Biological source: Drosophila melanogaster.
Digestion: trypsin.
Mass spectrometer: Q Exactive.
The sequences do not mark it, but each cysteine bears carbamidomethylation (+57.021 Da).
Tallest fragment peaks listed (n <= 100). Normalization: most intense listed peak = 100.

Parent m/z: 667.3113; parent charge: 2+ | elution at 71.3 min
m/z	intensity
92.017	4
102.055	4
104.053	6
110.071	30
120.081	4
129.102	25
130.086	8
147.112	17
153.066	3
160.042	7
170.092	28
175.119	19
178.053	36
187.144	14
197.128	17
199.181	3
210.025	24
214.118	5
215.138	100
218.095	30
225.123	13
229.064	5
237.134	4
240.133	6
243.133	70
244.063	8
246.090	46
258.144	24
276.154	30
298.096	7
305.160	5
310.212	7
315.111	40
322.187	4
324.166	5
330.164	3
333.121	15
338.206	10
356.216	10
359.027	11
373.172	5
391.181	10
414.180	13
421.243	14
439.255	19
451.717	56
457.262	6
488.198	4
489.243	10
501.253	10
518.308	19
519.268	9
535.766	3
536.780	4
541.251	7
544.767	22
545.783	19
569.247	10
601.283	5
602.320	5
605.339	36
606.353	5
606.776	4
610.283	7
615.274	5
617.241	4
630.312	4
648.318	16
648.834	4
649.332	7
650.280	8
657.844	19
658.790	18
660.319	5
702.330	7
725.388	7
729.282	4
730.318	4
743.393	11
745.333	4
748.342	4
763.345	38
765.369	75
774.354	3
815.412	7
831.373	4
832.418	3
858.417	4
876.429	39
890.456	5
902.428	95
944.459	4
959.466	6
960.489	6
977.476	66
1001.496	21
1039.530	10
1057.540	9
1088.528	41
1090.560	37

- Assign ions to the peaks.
  m/z 104.05: immonium M
m/z 110.07: immonium H
m/z 120.08: immonium F
m/z 175.12: y1
m/z 218.10: a2
m/z 229.06: b2-NH3
m/z 246.09: b2
m/z 305.16: y2-NH3
m/z 315.11: b3-H2O
m/z 322.19: y2
m/z 324.17: int. SVH
m/z 333.12: b3
m/z 414.18: b4-H2O
m/z 451.72: y7^2+
m/z 501.25: y8^2+
m/z 518.31: y4
m/z 535.77: y9-H2O^2+
m/z 541.25: a5
m/z 544.77: y9^2+
m/z 569.25: b5
m/z 601.28: y10-H2O^2+
m/z 605.34: y5
m/z 610.28: y10^2+
m/z 658.79: parent-NH3^2+
m/z 729.28: b6
m/z 748.34: y6-NH3
m/z 765.37: y6
m/z 902.43: y7
m/z 1001.50: y8
m/z 1088.53: y9

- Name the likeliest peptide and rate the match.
  * NMSVHCSPVFR [99%]
Further peaks fit a co-eluting peptide: ELLTLDEKDEK [z=2] - y1 147.11, b2 243.13, y2 276.15, b3 356.22, y3 391.18, b4 457.26, y5 648.32, y6 763.35, y7 876.43, y8 977.48, b9 1057.54, y9 1090.56